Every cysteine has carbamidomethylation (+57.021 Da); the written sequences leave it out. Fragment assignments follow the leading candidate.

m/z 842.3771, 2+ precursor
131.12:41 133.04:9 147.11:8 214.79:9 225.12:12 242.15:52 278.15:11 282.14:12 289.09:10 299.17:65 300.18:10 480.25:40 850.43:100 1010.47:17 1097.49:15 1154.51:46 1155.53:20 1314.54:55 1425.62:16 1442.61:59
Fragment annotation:
147.11 → y1
278.15 → y2
480.25 → y4
850.43 → y8
1010.47 → y9
1097.49 → y10
1154.51 → y11
1314.54 → y12
1442.61 → y14
242.15 → b2
299.17 → b3
225.12 → b2-NH3
282.14 → b3-NH3
289.09 → internal GAC
133.04 → Imm-C(cam)
Interpretation: LQGACGSCPSSVTTMK
Confidence: 99%
Calculated mass: 1682.7426 Da | Precursor error: -1.8 ppm | Explained intensity: 84% | Bonds covered: 10 of 15 | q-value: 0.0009

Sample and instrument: The sample is from Glycine max. Sample details: material: leaf; setting: growth chamber, vermiculite; time: 28 days after planting. Peptides were generated by digestion with trypsin. MS/MS acquired on Q Exactive HF.